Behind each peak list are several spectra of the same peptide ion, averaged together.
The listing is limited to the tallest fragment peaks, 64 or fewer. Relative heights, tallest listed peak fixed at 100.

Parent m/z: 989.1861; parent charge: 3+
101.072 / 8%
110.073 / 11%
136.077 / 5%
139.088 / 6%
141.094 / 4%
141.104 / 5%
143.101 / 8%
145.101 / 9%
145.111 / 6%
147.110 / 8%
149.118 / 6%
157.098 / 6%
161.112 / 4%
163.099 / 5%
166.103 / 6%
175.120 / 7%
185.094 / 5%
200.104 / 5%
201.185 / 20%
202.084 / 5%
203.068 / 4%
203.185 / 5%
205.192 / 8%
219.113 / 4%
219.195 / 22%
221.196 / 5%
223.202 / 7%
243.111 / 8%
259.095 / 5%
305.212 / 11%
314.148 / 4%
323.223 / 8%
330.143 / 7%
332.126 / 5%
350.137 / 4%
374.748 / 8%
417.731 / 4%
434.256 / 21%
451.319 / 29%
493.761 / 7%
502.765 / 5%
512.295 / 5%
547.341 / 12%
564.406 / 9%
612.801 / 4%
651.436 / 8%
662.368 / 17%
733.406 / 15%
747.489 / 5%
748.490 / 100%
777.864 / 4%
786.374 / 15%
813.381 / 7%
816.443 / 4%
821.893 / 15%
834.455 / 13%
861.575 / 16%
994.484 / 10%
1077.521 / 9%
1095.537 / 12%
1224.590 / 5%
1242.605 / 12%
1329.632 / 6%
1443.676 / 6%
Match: (itraq8)-EIDATC(cam)TFSNQAFDSLIPSLK(itraq8)
Match confidence: very strong
Modified residues: an iTRAQ 8-plex tag on the N-terminus, carbamidomethylation on C6 and an iTRAQ 8-plex tag on K21
Elemental formula: C117[13C]14H209N31[15N]2O42S
Monoisotopic mass: 2964.5364 Da
Share of listed intensity explained: 61%
Cleavages seen: 15 of 20
Protein match: Putative ABC transporter arginine-binding protein 2 (artI, P30859)
Location: 57-77
Organism: Escherichia coli
Fragment assignments:
451.319,y1
564.406,y2
651.436,y3
748.490,y4
374.748,y4(2+)
861.575,y5
434.256,b1
547.341,b2
662.368,b3
733.406,b4
834.455,b5
994.484,b6
1095.537,b7
1242.605,b8
1329.632,b9
1443.676,b10
816.443,b5-H2O
1077.521,b7-H2O
1224.590,b8-H2O
157.098,int(PS-CO)
185.094,int(PS)
200.104,int(QA)
202.084,int(SN)
203.068,int(DS)
219.113,int(AF)
243.111,int(NQ)
314.148,int(NQA)
330.143,int(SNQ)
332.126,int(FDS-H2O)
350.137,int(FDS)
101.072,imm. Q
305.212,tag ion

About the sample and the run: The sample originates from Escherichia coli. Fragmentation type: HCD.